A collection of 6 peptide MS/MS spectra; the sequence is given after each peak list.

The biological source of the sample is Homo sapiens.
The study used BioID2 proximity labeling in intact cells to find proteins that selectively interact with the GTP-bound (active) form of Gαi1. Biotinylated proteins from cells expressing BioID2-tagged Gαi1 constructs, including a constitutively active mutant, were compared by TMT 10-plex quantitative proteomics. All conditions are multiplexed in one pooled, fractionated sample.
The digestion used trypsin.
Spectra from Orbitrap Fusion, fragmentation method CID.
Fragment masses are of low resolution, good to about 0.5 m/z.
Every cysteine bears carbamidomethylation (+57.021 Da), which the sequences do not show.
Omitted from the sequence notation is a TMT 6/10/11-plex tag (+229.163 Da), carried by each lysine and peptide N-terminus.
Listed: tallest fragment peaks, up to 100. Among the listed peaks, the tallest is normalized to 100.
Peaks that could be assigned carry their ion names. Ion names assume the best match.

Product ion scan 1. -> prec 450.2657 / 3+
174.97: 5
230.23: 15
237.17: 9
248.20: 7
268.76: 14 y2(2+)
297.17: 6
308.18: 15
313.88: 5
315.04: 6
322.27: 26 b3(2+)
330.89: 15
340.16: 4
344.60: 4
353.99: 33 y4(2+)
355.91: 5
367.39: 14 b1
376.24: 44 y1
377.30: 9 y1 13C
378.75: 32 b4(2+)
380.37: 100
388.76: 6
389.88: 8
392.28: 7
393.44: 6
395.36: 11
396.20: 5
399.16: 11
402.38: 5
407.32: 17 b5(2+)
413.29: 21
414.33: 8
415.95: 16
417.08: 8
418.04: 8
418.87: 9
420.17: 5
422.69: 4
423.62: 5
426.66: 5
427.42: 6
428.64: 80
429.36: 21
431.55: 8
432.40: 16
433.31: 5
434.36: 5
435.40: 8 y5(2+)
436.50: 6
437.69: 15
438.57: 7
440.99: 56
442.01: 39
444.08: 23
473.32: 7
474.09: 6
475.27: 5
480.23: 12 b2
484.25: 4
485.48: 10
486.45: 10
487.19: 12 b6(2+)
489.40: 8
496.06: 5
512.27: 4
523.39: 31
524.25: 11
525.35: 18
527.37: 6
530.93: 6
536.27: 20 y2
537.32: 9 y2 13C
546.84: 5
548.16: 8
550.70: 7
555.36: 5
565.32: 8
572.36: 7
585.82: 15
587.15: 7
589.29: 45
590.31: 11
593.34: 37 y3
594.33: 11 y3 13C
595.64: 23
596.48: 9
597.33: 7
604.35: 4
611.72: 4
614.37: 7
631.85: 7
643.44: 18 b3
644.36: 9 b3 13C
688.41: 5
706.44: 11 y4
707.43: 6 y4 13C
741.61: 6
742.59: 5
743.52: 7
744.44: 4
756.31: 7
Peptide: HIYLGCK, probability 99%
Calculated mass: 1347.7739 Da
From protein: Protein EFR3 homolog A (EFR3A, Q14156)
Organism: Homo sapiens
Neutral mass: 1347.775 Da

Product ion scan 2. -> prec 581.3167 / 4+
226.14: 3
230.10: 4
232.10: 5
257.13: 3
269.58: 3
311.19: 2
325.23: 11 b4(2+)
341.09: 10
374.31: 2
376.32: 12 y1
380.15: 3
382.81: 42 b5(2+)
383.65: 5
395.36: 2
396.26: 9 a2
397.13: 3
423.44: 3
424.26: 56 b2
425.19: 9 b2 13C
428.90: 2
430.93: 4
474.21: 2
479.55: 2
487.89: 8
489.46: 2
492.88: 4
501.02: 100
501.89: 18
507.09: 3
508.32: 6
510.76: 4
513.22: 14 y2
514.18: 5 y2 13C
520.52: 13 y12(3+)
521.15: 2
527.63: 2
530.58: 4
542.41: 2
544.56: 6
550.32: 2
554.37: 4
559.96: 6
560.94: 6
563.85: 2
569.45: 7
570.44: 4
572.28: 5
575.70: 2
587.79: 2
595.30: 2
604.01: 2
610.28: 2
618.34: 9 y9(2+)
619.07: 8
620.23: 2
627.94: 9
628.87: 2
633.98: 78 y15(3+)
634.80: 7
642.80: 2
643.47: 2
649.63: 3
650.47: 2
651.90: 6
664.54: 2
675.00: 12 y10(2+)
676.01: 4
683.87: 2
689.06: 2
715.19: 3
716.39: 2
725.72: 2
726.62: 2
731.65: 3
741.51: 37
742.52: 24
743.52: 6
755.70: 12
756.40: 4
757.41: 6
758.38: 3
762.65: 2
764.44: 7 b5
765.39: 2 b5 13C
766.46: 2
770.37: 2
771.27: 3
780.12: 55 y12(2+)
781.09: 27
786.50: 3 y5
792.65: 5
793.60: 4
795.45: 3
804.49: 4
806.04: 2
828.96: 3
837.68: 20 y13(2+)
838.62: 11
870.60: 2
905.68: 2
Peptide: GHPQDPLLSQFSAMAHK, probability 99%
Calculated mass: 2321.2356 Da
From protein: Gem-associated protein 4 (GEMIN4, P57678)
Organism: Homo sapiens
Neutral mass: 2321.238 Da

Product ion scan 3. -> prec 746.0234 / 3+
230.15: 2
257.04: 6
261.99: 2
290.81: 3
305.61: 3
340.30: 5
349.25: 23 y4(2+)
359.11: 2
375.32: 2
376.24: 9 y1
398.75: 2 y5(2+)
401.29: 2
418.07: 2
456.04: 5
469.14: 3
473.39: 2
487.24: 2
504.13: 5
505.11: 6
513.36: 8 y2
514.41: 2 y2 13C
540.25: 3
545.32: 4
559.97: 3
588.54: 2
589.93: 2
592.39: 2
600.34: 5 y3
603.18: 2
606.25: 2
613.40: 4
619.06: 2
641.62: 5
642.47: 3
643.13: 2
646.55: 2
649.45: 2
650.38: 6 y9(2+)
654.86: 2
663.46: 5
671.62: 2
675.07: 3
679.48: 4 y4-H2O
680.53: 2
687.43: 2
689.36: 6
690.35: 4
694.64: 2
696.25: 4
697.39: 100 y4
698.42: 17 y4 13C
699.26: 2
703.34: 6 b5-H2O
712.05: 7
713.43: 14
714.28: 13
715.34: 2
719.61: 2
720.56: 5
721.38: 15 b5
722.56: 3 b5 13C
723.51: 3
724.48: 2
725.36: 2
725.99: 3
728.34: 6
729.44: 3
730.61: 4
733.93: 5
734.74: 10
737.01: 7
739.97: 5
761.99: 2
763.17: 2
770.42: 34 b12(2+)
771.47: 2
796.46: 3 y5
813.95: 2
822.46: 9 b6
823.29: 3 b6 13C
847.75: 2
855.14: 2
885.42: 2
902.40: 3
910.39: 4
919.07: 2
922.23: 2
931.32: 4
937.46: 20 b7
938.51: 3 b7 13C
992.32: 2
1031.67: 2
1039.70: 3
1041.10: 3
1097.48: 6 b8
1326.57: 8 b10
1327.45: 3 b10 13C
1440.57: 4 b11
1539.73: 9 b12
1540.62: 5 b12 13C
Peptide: STSSETDCNDNVPSHK, probability 99%
Calculated mass: 2235.0479 Da
From protein: GRB2-associated-binding protein 1 (GAB1, Q13480)
Organism: Homo sapiens
Neutral mass: 2235.048 Da

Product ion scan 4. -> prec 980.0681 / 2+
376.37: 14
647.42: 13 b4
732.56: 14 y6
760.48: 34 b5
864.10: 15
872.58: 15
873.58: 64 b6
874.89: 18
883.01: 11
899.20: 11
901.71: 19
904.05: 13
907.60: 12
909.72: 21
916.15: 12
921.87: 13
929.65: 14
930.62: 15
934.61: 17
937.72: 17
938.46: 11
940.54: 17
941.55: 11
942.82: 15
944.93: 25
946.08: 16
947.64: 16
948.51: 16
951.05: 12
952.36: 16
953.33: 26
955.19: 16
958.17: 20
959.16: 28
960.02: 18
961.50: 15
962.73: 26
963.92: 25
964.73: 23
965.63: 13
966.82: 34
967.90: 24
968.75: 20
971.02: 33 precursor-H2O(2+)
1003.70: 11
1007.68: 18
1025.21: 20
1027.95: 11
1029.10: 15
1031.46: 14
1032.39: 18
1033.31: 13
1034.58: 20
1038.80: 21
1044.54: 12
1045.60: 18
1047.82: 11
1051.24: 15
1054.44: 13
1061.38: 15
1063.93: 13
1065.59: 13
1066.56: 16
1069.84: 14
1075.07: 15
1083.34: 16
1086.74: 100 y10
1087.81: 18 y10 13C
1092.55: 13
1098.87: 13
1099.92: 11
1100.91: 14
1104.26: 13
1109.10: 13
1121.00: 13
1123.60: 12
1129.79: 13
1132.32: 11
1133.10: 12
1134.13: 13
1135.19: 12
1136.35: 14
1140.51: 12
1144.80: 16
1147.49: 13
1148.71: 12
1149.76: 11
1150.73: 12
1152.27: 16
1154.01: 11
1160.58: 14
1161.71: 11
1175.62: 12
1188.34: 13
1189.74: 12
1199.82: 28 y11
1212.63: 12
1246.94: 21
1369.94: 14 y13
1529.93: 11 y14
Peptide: SLCGIIPGLSSIFLPR, probability 99%
Calculated mass: 1958.1226 Da
From protein: Zinc transporter 6 (SLC30A6, Q6NXT4)
Organism: Homo sapiens
Neutral mass: 1958.122 Da

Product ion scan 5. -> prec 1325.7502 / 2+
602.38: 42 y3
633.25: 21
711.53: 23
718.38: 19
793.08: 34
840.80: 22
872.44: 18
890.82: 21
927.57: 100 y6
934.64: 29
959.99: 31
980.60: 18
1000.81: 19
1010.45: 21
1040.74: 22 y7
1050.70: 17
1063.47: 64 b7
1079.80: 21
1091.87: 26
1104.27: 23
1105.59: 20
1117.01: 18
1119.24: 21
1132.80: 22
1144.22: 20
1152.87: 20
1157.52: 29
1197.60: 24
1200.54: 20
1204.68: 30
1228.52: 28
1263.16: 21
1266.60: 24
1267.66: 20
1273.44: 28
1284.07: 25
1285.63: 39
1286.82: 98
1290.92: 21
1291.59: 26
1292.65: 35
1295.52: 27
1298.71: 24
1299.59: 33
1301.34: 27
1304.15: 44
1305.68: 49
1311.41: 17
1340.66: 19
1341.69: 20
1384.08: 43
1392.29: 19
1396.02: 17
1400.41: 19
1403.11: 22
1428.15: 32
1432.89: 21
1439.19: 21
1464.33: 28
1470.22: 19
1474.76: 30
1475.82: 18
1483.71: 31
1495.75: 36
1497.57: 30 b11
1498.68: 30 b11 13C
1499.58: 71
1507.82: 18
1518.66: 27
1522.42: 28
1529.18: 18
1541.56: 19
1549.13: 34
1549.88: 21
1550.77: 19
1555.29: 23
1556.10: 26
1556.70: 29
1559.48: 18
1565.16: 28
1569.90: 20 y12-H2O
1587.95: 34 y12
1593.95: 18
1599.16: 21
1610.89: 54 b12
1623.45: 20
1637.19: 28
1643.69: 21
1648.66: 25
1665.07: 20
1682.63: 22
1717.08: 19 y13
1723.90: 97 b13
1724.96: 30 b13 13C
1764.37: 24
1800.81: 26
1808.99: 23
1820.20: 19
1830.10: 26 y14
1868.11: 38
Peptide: QMNAFLEGFTELLPIDLIK, probability 90%
Calculated mass: 2649.4857 Da
From protein: E3 ubiquitin-protein ligase NEDD4-like (NEDD4L, Q96PU5)
Organism: Homo sapiens
Neutral mass: 2649.486 Da

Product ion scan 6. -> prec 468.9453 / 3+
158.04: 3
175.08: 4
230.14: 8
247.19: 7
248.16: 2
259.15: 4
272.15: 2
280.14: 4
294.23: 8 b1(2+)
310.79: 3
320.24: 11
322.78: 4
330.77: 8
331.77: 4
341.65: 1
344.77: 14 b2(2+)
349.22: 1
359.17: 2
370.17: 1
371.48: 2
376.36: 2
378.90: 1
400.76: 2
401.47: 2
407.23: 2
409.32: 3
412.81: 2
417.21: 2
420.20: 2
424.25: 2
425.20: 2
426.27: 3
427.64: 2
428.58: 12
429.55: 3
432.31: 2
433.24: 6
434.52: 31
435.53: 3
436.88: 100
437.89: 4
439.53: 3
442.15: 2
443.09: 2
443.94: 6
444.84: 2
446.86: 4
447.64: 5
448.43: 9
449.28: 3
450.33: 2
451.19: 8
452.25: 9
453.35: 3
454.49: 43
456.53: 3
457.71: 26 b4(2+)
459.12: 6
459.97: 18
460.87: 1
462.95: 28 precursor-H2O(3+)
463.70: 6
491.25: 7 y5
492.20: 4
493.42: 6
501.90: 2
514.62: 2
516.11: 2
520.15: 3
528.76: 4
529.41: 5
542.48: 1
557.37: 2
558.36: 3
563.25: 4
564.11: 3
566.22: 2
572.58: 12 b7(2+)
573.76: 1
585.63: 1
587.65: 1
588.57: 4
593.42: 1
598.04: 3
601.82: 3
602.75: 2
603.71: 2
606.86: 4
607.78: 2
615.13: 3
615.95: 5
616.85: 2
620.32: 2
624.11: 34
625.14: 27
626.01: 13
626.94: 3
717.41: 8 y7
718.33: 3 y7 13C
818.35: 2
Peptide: KTPEAASSR, probability 99%
Calculated mass: 1403.8138 Da
From protein: Arginine-glutamic acid dipeptide repeats protein (RERE, Q9P2R6)
Organism: Homo sapiens
Neutral mass: 1403.814 Da